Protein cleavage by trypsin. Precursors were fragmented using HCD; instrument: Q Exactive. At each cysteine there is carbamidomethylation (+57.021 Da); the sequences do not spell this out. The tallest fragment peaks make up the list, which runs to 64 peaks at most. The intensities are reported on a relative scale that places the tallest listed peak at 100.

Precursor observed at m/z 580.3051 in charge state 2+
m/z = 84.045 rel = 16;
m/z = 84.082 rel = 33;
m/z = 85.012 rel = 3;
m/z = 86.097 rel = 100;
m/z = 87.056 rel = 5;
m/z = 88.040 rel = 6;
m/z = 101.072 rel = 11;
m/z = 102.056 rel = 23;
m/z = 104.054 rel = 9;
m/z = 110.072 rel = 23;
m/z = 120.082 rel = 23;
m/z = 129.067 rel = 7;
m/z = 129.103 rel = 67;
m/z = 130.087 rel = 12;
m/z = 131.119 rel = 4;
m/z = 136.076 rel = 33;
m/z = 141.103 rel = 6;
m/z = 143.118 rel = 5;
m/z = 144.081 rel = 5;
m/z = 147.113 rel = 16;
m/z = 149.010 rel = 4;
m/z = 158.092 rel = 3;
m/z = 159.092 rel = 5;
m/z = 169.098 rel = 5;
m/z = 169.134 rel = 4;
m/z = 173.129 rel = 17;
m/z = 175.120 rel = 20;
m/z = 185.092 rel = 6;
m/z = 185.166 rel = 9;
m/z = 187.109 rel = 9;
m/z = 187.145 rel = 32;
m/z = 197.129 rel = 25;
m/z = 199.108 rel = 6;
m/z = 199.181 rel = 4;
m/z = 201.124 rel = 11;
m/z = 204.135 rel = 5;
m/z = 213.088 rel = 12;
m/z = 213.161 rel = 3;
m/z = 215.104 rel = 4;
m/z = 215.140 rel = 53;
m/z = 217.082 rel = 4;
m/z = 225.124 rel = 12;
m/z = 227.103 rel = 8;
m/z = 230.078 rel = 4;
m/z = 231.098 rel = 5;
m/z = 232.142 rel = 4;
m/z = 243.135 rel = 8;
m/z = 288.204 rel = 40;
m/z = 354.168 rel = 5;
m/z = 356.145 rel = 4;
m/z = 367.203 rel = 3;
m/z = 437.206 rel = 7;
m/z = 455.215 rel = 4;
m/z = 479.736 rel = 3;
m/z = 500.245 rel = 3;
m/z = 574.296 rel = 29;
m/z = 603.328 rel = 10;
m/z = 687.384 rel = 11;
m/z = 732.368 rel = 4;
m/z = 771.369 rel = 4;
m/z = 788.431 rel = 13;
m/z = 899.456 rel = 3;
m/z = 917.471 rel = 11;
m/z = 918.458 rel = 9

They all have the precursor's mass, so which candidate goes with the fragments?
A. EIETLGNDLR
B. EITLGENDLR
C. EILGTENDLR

Best fit: A
In terms of matched b and y ions, the counts are 7 for A, 4 for B and 4 for C.

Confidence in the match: 0.99
Peak assignments:
* 84.045 = imm. E-H2O
* 86.097 = imm. L/I
* 87.056 = imm. N
* 88.040 = imm. D
* 102.056 = a1
* 158.092 = y1-NH3
* 175.120 = y1
* 215.140 = a2
* 225.124 = b2-H2O
* 243.135 = b2
* 288.204 = y2
* 354.168 = b3-H2O
* 455.215 = b4-H2O
* 500.245 = y4-NH3
* 574.296 = y5
* 687.384 = y6
* 788.431 = y7
* 899.456 = y8-H2O
* 917.471 = y8